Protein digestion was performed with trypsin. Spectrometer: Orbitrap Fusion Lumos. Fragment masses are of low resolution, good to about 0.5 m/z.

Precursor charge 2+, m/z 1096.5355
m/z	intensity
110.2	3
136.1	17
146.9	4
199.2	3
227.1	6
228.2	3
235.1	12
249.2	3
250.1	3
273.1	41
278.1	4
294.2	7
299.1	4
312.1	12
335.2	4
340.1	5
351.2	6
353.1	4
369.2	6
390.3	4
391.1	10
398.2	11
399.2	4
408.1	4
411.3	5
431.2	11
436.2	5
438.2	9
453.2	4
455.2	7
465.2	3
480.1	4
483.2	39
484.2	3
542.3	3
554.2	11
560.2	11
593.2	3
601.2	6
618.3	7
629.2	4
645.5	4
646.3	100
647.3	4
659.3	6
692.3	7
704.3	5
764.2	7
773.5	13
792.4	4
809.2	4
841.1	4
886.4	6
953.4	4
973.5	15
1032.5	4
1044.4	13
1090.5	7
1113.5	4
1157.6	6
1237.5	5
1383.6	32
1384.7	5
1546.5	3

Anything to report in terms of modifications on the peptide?
Reportable modification: yes; cyclisation to pyroglutamate on the N-terminus.

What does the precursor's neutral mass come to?
2191.056 Da = 2 × (m/z − 1.00728).

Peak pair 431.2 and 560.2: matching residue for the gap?
Difference 129.0, in line with glutamate (E) (residue mass 129.0).

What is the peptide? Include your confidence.
(pyro)-QVTGNYYPELASLNVEHFK [secure, 99%]

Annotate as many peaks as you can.
immonium Y 136.1
y1 146.9
b3 312.1
b4-H2O 351.2
b4 369.2
y3 431.2
a5 455.2
b5-H2O 465.2
b5 483.2
b5 M+1 484.2
y4-H2O 542.3
y4 560.2
a6 618.3
b6-NH3 629.2
b6 646.3
b6 M+1 647.3
y5 659.3
y12^2 692.3
y6 773.5
b7-NH3 792.4
b7 809.2
y7 886.4
y8 973.5
y9 1044.4
y10 1157.6
y12 1383.6
y12 M+1 1384.7

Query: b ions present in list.
b3, b4, b5, b6 and b7.